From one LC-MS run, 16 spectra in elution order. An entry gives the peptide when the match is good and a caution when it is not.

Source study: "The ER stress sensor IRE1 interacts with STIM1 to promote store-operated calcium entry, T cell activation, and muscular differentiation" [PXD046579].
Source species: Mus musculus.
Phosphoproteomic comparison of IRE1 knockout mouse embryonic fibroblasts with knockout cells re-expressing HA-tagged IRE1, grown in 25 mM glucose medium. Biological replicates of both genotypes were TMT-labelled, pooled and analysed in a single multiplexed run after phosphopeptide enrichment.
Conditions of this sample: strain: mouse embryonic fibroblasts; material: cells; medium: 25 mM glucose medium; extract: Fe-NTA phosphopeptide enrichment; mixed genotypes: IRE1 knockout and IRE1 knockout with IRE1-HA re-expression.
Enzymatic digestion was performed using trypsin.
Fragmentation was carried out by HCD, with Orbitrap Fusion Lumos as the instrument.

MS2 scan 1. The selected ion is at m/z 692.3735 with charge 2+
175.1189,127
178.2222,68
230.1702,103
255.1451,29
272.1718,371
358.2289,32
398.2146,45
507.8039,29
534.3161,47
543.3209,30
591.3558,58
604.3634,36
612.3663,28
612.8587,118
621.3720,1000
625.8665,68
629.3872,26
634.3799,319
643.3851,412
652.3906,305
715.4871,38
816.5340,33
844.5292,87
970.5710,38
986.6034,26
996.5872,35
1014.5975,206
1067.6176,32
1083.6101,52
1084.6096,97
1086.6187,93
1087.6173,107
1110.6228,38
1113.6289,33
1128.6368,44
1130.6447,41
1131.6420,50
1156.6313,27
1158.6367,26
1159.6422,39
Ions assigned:
m/z 175.12: y1 +R
m/z 272.17: y2 +P
m/z 358.23: b1 +(tmt)-Q
m/z 715.49: b2 +K(tmt)
m/z 844.53: b3 +E
m/z 255.15: y2-NH3
m/z 1014.60: b5-H3PO4
m/z 507.80: b5-H3PO4++
m/z 816.53: a3
m/z 643.39: prec-H3PO4++
m/z 230.17: tag ion
Call: (tmt)-QK(tmt)ETS(ph)PR - 0.98

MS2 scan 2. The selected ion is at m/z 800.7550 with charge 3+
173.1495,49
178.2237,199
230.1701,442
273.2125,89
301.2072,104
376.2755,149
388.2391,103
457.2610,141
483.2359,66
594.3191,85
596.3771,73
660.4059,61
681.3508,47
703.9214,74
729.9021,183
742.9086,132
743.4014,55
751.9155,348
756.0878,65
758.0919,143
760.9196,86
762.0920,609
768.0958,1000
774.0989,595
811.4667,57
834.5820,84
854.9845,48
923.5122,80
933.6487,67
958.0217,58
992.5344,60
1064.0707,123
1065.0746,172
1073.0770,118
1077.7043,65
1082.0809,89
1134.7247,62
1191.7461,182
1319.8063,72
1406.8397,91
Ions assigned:
m/z 376.28: y1 +K(tmt)
m/z 834.58: y3 +TK(tmt)
m/z 933.65: y4 +V
m/z 1077.70: y6 +GS
m/z 1134.72: y7 +G
m/z 1191.75: y8 +G
m/z 596.38: y8++
m/z 1319.81: y9 +Q
m/z 660.41: y9++
m/z 1406.84: y10 +S
m/z 703.92: y10++
m/z 811.47: y12++ +SQ
m/z 854.98: y13++ +S
m/z 923.51: y14++ +H
m/z 301.21: b1 +(tmt)-A
m/z 388.24: b2 +S
m/z 958.02: y15-H3PO4++
m/z 457.26: b3-H3PO4
m/z 594.32: b4-H3PO4
m/z 681.35: b5-H3PO4
m/z 273.21: a1
m/z 768.10: prec-H3PO4+++
m/z 230.17: tag ion
Call: (tmt)-ASS(ph)HSSQSQGGGSVTK(tmt)K(tmt) - 0.95

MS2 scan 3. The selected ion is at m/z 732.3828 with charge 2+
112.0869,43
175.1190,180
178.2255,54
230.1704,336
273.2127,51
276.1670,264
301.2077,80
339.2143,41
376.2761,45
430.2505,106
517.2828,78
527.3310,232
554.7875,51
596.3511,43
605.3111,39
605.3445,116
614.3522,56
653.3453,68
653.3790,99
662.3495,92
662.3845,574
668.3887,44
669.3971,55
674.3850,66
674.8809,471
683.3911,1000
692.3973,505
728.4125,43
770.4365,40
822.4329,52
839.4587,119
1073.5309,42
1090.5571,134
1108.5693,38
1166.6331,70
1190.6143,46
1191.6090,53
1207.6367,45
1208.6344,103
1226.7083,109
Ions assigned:
m/z 175.12: y1 +R
m/z 527.33: y5
m/z 301.21: b1 +(tmt)-A
m/z 430.25: b2 +E
m/z 517.28: b3 +S
m/z 770.44: b5 +PR
m/z 596.35: y6-H3PO4
m/z 839.46: b6-H3PO4
m/z 273.21: a1
m/z 683.39: prec-H3PO4++
m/z 112.09: immonium R-NH3
m/z 230.17: tag ion
Call: (tmt)-AESPRS(ph)PALAR - 0.99

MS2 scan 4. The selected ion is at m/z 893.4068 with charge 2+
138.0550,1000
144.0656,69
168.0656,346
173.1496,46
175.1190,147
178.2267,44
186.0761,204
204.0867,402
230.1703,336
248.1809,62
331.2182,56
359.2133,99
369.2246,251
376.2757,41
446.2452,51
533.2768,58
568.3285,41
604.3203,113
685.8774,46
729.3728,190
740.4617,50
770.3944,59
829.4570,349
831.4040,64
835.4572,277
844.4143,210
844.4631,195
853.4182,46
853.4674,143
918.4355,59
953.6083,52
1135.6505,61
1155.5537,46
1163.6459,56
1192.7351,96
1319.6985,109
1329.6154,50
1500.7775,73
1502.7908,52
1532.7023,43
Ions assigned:
m/z 175.12: y1 +R
m/z 604.32: y5
m/z 359.21: b1 +(tmt)-E
m/z 446.25: b2 +S
m/z 533.28: b3 +S
m/z 831.40: b6 +PSN
m/z 918.44: b7 +S
m/z 770.39: y7-H3PO4
m/z 1155.55: y11-H3PO4
m/z 1329.62: y13-H3PO4
m/z 331.22: a1
m/z 844.41: prec-H3PO4++
m/z 230.17: tag ion
Call: (tmt)-ESSPSNSPS(ph)PQGFR - 0.98

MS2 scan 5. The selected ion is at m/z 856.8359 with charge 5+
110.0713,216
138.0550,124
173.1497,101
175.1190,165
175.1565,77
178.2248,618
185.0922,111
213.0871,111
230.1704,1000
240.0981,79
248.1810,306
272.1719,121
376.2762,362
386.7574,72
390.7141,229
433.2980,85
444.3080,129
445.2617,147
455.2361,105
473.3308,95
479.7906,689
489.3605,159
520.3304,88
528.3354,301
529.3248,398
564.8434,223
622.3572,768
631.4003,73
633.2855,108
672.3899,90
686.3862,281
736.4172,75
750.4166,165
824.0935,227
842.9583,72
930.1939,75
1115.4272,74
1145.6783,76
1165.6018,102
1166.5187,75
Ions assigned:
m/z 376.28: y1 +K(tmt)
m/z 489.36: y2 +L
m/z 1145.68: y9
m/z 930.19: y19+++
m/z 528.34: b3 +(tmt)-LAN
m/z 390.71: b5++ +HD
m/z 455.24: b6++ +E
m/z 445.26: y6-NH3++
m/z 633.29: b10-H3PO4++
m/z 110.07: immonium H
m/z 230.17: tag ion
Call: (tmt)-LANHDEGS(ph)DDEEEETPK(tmt)K(tmt)QNTPAASTTQLK(tmt) - 0.65 / (tmt)-LANHDEGSDDEEEETPK(tmt)K(tmt)QNT(ph)PAASTTQLK(tmt) - 0.10 / (tmt)-LANHDEGSDDEEEET(ph)PK(tmt)K(tmt)QNTPAASTTQLK(tmt) - 0.10 / another sequence or form - 0.15
These differ only in where the modification sits.

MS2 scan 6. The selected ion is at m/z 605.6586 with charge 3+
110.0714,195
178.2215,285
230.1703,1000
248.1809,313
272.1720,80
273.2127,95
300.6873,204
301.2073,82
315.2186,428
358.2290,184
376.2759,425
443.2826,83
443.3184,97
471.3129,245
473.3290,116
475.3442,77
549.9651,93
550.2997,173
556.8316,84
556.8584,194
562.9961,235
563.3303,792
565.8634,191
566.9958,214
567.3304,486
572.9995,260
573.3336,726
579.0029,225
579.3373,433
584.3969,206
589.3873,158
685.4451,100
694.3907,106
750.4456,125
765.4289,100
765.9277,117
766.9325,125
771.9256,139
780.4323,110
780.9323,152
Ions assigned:
m/z 376.28: y1 +K(tmt)
m/z 315.22: y3++ +PR
m/z 301.21: b1 +(tmt)-A
m/z 358.23: b2 +G
m/z 471.31: b3 +L
m/z 584.40: b4 +L
m/z 685.45: b5 +T
m/z 273.21: a1
m/z 443.32: a3
m/z 573.00: prec-H3PO4+++
m/z 230.17: tag ion
Call: (tmt)-AGLLTSC(cam)SS(ph)PRK(tmt) - 0.75 / (tmt)-AGLLTS(ph)C(cam)SSPRK(tmt) - 0.15 / (tmt)-AGLLTSC(cam)S(ph)SPRK(tmt) - 0.10
These differ only in where the modification sits.

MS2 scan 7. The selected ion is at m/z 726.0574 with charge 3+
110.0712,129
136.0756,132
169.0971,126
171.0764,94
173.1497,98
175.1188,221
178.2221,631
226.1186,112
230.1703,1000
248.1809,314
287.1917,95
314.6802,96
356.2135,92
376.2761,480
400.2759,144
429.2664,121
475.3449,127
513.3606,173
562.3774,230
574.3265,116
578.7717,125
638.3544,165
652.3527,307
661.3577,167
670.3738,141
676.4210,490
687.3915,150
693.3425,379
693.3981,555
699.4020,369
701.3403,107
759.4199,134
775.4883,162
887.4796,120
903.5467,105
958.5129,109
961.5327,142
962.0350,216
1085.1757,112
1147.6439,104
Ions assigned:
m/z 376.28: y1 +K(tmt)
m/z 475.34: y2 +V
m/z 562.38: y3 +S
m/z 676.42: y4 +N
m/z 775.49: y5 +V
m/z 903.55: y6 +Q
m/z 287.19: b1 +(tmt)-G
m/z 701.34: b11++
m/z 356.21: b2-H2O
m/z 578.77: b9-H2O++
m/z 652.35: b11-H3PO4++
m/z 136.08: immonium Y
m/z 230.17: tag ion
Call: (tmt)-GSYRGGS(ph)ISVQVNSVK(tmt) - 0.35 / (tmt)-GSYRGGSIS(ph)VQVNSVK(tmt) - 0.30 / (tmt)-GS(ph)YRGGSISVQVNSVK(tmt) - 0.30
These differ only in where the modification sits.

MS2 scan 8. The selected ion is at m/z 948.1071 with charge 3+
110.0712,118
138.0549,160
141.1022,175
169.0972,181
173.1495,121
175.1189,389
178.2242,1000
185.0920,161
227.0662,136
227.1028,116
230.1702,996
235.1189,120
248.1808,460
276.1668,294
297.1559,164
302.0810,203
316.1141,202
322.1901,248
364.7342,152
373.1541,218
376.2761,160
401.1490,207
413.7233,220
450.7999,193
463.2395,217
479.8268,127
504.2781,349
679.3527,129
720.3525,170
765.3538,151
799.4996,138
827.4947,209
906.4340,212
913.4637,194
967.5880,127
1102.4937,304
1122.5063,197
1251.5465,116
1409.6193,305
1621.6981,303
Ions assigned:
m/z 175.12: y1 +R
m/z 276.17: y2 +T
m/z 504.28: y4 +VE
m/z 720.35: y6 +TD
m/z 906.43: y7 +W
m/z 1122.51: y9 +SE
m/z 1251.55: y10 +E
m/z 1409.62: y12 +GT
m/z 1621.70: y14 +PD
m/z 463.24: b6++
m/z 322.19: b4-H3PO4++
m/z 827.49: b6-H3PO4
m/z 297.16: int. PAQ
m/z 230.17: tag ion
Call: (tmt)-RSST(ph)LAPAQPDGTESEWTDVETR - 0.40 / (tmt)-RSS(ph)TLAPAQPDGTESEWTDVETR - 0.35 / (tmt)-RS(ph)STLAPAQPDGTESEWTDVETR - 0.25
These differ only in where the modification sits.

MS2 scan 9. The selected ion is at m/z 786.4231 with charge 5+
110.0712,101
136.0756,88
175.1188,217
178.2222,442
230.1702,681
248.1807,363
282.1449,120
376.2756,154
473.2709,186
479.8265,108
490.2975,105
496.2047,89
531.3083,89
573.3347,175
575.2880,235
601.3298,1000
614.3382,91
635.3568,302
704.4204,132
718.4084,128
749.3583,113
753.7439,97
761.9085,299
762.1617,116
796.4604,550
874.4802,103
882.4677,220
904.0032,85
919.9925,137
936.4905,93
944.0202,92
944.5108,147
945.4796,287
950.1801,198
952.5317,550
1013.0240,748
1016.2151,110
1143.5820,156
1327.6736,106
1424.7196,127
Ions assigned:
m/z 175.12: y1 +R
m/z 614.34: y5
m/z 704.42: y10++
m/z 796.46: y12++ +PS
m/z 531.31: y12+++
m/z 904.00: y14++ +NT
m/z 952.53: y15++ +P
m/z 635.36: y15+++
m/z 950.18: y24+++
m/z 1016.22: y26+++ +PT
m/z 473.27: b2 +(tmt)-WG
m/z 601.33: b3 +Q
m/z 882.47: b6 +PPS
m/z 919.99: b15++
m/z 1013.02: b17++ +AD
m/z 936.49: y8-NH3
m/z 944.02: y15-NH3++
m/z 573.33: a3
m/z 282.14: int. PPS
m/z 496.20: int. PPDAD
m/z 230.17: tag ion
Call: (tmt)-WGQPPSPTPVPRPPDADPNTPSPK(tmt)PLEGRPER - 0.90

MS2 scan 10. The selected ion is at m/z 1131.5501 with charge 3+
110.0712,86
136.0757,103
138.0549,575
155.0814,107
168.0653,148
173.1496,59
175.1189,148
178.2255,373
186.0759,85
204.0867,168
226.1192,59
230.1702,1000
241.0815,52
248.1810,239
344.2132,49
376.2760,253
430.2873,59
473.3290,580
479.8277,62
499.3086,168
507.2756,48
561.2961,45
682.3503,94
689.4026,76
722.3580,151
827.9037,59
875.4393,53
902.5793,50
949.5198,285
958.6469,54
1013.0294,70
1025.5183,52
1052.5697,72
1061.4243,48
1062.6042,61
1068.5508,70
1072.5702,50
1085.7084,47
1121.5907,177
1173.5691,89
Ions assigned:
m/z 376.28: y1 +K(tmt)
m/z 473.33: y2 +P
m/z 689.40: y4 +SE
m/z 949.52: y6 +PY
m/z 1062.60: y7 +L
m/z 430.29: b2 +(tmt)-SL
m/z 499.31: b3-H3PO4
m/z 1052.57: b8-H3PO4
m/z 1173.57: b20-H3PO4++
m/z 110.07: immonium H
m/z 136.08: immonium Y
m/z 230.17: tag ion
Call: (tmt)-SLS(ph)PQGRDS(ph)PPPEGLGTHQLPYSEPK(tmt) - 0.70 / (tmt)-SLS(ph)PQGRDSPPPEGLGT(ph)HQLPYSEPK(tmt) - 0.15
These differ only in where the modification sits.

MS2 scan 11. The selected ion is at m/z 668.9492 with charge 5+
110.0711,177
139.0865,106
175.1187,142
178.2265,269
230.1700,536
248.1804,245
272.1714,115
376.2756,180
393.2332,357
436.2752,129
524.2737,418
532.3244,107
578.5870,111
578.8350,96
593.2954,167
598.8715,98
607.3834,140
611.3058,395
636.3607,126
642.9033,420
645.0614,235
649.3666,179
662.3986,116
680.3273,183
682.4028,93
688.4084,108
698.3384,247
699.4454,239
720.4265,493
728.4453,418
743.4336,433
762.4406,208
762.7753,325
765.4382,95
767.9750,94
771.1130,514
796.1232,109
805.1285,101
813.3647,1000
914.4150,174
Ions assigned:
m/z 175.12: y1 +R
m/z 272.17: y2 +P
m/z 532.32: y4 +FL
m/z 728.45: y6 +PV
m/z 607.38: y8++ +QK(tmt)
m/z 642.90: y9++ +A
m/z 699.45: y10++ +L
m/z 767.98: y11++ +H
m/z 645.06: y14+++ +LRE
m/z 720.43: y16+++ +PE
m/z 393.23: b1 +(tmt)-Y
m/z 524.27: b2 +M
m/z 611.31: b3 +S
m/z 698.34: b4 +S
m/z 813.36: b5 +D
m/z 914.42: b6 +T
m/z 598.87: y8-NH3++
m/z 593.30: b3-H2O
m/z 680.33: b4-H2O
m/z 110.07: immonium H
m/z 230.17: tag ion
Call: (tmt)-YMSSDTTS(ph)PELREHLAQK(tmt)PVFLPR - 0.90 / (tmt)-YMSSDTT(ph)SPELREHLAQK(tmt)PVFLPR - 0.10
These differ only in where the modification sits.

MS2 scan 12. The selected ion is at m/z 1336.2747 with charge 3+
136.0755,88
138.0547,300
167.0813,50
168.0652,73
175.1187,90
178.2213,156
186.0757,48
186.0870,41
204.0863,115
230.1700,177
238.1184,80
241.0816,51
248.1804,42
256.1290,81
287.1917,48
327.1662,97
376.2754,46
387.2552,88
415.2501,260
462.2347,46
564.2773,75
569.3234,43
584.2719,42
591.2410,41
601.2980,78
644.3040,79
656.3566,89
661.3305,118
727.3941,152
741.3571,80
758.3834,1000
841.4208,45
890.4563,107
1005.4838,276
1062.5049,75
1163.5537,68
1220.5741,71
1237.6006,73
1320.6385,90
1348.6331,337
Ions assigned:
m/z 175.12: y1 +R
m/z 564.28: y4 +PYE
m/z 661.33: y5 +P
m/z 758.38: y6 +P
m/z 287.19: b1 +(tmt)-G
m/z 415.25: b2 +Q
m/z 569.32: b4 +PG
m/z 656.36: b5 +S
m/z 727.39: b6 +A
m/z 890.46: b7 +Y
m/z 1005.48: b8 +D
m/z 1062.50: b9 +G
m/z 1163.55: b10 +T
m/z 1220.57: b11 +G
m/z 1348.63: b12 +Q
m/z 644.30: y5-NH3
m/z 741.36: y6-NH3
m/z 841.42: y7-H3PO4
m/z 387.26: a2
m/z 1320.64: a12
m/z 186.09: int. GQ
m/z 238.12: int. PSA-H2O
m/z 256.13: int. PSA
m/z 327.17: int. PSAA
m/z 584.27: int. PPPYE
m/z 591.24: int. PGSAYD
m/z 136.08: immonium Y
m/z 230.17: tag ion
Call: (tmt)-GQPGSAYDGTGQPSAAYLSMSQGAVANANST(ph)PPPYER - 0.70 / (tmt)-GQPGSAYDGTGQPSAAYLSMSQGAVANANS(ph)TPPPYER - 0.05 / another sequence or form - 0.25
These differ only in where the modification sits.

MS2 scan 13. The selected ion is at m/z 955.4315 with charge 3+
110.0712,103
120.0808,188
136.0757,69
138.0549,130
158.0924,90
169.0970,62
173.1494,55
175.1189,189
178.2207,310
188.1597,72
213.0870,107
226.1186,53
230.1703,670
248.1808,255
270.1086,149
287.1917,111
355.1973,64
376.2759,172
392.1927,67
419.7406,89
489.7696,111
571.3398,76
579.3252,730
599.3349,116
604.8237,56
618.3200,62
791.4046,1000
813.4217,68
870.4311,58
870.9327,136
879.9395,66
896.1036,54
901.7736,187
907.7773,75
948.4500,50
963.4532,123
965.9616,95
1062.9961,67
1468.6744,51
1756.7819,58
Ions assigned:
m/z 175.12: y1 +R
m/z 579.33: y5
m/z 791.40: y7 +PD
m/z 963.45: y9 +GD
m/z 287.19: b1 +(tmt)-G
m/z 599.33: b4 +PSQ
m/z 158.09: y1-NH3
m/z 392.19: y3-NH3
m/z 571.34: a4
m/z 213.09: int. DP
m/z 270.11: int. GDP
m/z 120.08: immonium F
m/z 230.17: tag ion
Call: (tmt)-GPSQM(ox)RAS(ph)QEFLEDGDPDGLFSR - 0.85 / another sequence or form - 0.15

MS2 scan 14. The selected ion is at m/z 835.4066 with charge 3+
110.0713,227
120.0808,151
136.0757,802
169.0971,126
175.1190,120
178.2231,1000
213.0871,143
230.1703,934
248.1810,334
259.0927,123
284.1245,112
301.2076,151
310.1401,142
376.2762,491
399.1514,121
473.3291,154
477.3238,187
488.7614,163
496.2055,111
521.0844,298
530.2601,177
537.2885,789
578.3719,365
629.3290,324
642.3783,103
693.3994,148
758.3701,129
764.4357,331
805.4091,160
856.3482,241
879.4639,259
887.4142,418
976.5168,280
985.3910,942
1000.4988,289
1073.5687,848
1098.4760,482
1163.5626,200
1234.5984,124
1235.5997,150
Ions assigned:
m/z 376.28: y1 +K(tmt)
m/z 477.32: y2 +T
m/z 578.37: y3 +T
m/z 693.40: y4 +D
m/z 764.44: y5 +A
m/z 879.46: y6 +D
m/z 976.52: y7 +P
m/z 488.76: y7++
m/z 1073.57: y8 +P
m/z 537.29: y8++
m/z 301.21: b1 +(tmt)-A
m/z 856.35: b5
m/z 985.39: b6 +E
m/z 1098.48: b7 +L
m/z 530.26: b3-H3PO4
m/z 629.33: b4-H3PO4
m/z 758.37: b5-H3PO4
m/z 887.41: b6-H3PO4
m/z 1000.50: b7-H3PO4
m/z 1163.56: b8-H3PO4
m/z 1234.60: b9-H3PO4
m/z 213.09: int. PD
m/z 259.09: int. EE
m/z 284.12: int. PDA
m/z 310.14: int. PPD
m/z 399.15: int. PDAD
m/z 496.21: int. PPDAD
m/z 136.08: immonium Y
m/z 230.17: tag ion
m/z 1235.60: b9-H3PO4 13C
Call: (tmt)-AC(cam)S(ph)VEELYAVPPDADTTK(tmt) - 0.99

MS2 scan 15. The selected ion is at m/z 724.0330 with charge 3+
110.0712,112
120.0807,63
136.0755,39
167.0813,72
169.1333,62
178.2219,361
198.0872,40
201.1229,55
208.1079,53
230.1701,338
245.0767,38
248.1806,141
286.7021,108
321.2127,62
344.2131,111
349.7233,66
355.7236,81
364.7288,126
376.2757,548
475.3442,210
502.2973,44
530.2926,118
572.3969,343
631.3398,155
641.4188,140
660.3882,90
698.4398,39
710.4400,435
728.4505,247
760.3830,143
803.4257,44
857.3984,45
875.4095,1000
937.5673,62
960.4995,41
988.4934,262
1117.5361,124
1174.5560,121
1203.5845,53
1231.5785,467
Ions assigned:
m/z 376.28: y1 +K(tmt)
m/z 475.34: y2 +V
m/z 572.40: y3 +P
m/z 286.70: y3++
m/z 344.21: b1 +(tmt)-N
m/z 530.29: b2 +W
m/z 631.34: b3 +T
m/z 760.38: b4 +E
m/z 875.41: b5 +D
m/z 988.49: b6 +I
m/z 1117.54: b7 +E
m/z 1174.56: b8 +G
m/z 1231.58: b9 +G
m/z 641.42: y4-H3PO4
m/z 321.21: y4-H3PO4++
m/z 728.45: y5-H3PO4
m/z 364.73: y5-H3PO4++
m/z 857.40: b5-H2O
m/z 502.30: a2
m/z 960.50: a6
m/z 1203.58: a9
m/z 201.12: int. IS
m/z 245.08: int. ED
m/z 230.17: tag ion
Call: (tmt)-NWTEDIEGGISS(ph)PVK(tmt) - 0.99

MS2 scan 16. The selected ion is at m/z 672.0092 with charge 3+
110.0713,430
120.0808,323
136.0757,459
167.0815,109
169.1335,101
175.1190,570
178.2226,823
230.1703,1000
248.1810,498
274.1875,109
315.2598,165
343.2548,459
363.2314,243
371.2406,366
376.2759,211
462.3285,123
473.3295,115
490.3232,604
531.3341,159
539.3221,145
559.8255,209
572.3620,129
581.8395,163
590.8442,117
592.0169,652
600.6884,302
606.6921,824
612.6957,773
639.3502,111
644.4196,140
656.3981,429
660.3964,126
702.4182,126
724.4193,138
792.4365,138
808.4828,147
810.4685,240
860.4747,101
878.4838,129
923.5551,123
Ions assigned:
m/z 175.12: y1 +R
m/z 274.19: y2 +V
m/z 371.24: y3 +P
m/z 343.25: b1 +(tmt)-L
m/z 490.32: b2 +F
m/z 581.84: y11-H3PO4++
m/z 656.40: b4-H3PO4
m/z 810.47: b6-H3PO4
m/z 923.56: b7-H3PO4
m/z 315.26: a1
m/z 462.33: a2
m/z 639.35: prec-H3PO4+++
m/z 120.08: immonium F
m/z 230.17: tag ion
Call: (tmt)-LFPS(ph)PGLPTRTS(ph)PVR - 0.75 / (tmt)-LFPS(ph)PGLPT(ph)RTSPVR - 0.10 / (tmt)-LFPS(ph)PGLPTRT(ph)SPVR - 0.10
These differ only in where the modification sits.